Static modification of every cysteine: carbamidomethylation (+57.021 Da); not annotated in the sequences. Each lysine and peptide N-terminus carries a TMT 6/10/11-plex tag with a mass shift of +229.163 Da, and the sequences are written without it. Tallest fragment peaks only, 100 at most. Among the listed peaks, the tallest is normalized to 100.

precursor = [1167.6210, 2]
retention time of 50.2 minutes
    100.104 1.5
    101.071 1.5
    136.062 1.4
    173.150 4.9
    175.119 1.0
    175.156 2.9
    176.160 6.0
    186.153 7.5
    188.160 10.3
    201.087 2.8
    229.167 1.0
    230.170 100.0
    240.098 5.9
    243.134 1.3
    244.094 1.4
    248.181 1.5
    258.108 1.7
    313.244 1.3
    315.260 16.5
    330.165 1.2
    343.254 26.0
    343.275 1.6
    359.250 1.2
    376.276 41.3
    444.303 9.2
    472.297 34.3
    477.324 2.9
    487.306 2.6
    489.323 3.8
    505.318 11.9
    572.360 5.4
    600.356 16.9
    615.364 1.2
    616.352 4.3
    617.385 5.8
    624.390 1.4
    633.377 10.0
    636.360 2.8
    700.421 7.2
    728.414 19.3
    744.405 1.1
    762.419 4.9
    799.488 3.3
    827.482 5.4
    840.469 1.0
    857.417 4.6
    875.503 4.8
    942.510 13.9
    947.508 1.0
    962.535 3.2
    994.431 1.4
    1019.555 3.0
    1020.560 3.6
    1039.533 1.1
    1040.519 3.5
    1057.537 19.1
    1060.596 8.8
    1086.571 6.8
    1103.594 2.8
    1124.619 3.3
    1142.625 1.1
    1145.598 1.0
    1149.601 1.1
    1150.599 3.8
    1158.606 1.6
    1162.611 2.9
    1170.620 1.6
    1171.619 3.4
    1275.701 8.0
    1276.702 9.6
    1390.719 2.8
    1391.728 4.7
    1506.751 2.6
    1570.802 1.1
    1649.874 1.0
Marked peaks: cleaved tag = 230.170; y1 = 376.276; b2 = 472.297; b1 = 343.254; b4 = 728.414; b3 = 600.356; a1 = 315.260; y2 = 505.318; y3 = 633.377; y9 M+1 = 1276.702; a2 = 444.303; y9 = 1275.701; a4 = 700.421; int. EQ-H2O = 240.098; a3 = 572.360; y4 = 762.419; y5 = 875.503; y10 M+1 = 1391.728; y3-NH3 = 616.352; y7 M+1 = 1020.560; y6 = 962.535; y7 = 1019.555; y8 = 1162.611; int. E[Methyl]G = 201.087; y10 = 1390.719; y2-H2O = 487.306; int. EQ = 258.108; p-H2O++ = 1158.606; Imm-Q = 101.071; int. LE = 243.134; int. SLE = 330.165; y3-H2O = 615.364; y1-NH3 = 359.250; y4-H2O = 744.405; y8-NH3 = 1145.598
What it could be:
1. LEQQTDDLE[Methyl]GSLEQEK [good, 90%]
Formula: C93[13C]8H166N22[15N]2O38
Monoisotopic mass: 2333.2004 Da
Error: +11.6 ppm
Share of listed intensity explained: 71%
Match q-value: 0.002
Protein match: Myosin, heavy polypeptide 13, skeletal muscle (Myh13, B1AR69)

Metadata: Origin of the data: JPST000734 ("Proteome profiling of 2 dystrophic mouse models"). Species: Mus musculus. Recorded for this sample: strain: C57BL/6 background; material: tibialis anterior muscle; health: mixed: healthy and Duchenne muscular dystrophy models; multiplexed genotypes: wild type, mdx, mdx52 (3 mice each); fraction: IEF fraction 07. Peptides were generated by digestion with trypsin. Instrument: Q Exactive, HCD.